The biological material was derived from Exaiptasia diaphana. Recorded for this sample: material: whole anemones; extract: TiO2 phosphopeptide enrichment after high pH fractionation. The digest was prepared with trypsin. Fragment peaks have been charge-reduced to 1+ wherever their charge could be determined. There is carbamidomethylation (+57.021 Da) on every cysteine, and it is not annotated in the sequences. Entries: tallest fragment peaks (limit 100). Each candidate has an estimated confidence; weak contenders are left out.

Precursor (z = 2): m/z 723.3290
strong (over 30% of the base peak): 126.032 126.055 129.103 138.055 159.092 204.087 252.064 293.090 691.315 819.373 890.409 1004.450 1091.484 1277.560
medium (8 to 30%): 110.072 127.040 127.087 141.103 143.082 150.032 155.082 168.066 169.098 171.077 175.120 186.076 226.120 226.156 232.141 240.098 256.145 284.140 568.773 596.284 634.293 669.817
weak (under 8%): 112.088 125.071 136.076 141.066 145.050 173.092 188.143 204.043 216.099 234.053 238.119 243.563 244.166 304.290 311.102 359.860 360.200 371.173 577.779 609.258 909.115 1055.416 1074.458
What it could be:
1. APWSNAQGGNNSSR - 0.99
Modified residues: none; Elemental formula: C58H88N22O22; Theoretical neutral mass: 1444.6444 Da; Precursor error: -0.6 ppm; Share of listed intensity explained: 36%; Cleavages seen: 8 of 13; Source protein: K Homology domain-containing protein (A0A913Y9S7); Position in protein: 1235-1248; Measured neutral mass: 1444.643 Da
Peaks accounted for:
175.120: y1
634.293: y6
691.315: y7
819.373: y8
890.409: y9
1004.450: y10
1091.484: y11
1277.560: y12
169.098: b2
1074.458: y11-NH3
141.103: a2
371.173: int. PWS
112.088: imm R-NH3
159.092: imm W